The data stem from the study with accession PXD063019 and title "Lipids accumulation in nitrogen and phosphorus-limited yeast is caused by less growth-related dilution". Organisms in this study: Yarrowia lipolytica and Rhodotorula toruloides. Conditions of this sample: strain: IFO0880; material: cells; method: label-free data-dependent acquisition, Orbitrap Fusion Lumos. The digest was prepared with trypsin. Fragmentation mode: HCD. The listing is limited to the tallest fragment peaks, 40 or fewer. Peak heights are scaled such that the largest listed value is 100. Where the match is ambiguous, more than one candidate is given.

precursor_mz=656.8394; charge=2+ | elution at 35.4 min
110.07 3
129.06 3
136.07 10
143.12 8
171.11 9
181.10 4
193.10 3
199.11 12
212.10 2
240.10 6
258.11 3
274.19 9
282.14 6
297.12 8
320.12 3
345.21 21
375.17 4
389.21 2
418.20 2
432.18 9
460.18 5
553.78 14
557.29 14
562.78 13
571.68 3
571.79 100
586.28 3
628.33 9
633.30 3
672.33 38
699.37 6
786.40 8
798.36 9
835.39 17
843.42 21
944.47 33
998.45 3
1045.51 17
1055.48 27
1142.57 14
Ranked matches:
1) GLPTTGSAAPDPTK [secure, 99%]
Formula: C56H93N15O21; Intensity explained: 60%; Specificity: one end was not made by the enzyme
Matched peaks: 143.12 = a2, 171.11 = b2, 181.10 = PT-H2O internal, 199.11 = PT internal, 345.21 = y3, 557.29 = y5, 562.78 = y12-H2O²⁺, 571.79 = y12²⁺, 628.33 = y6, 699.37 = y7, 786.40 = y8, 843.42 = y9, 944.47 = y10, 1045.51 = y11, 1142.57 = y12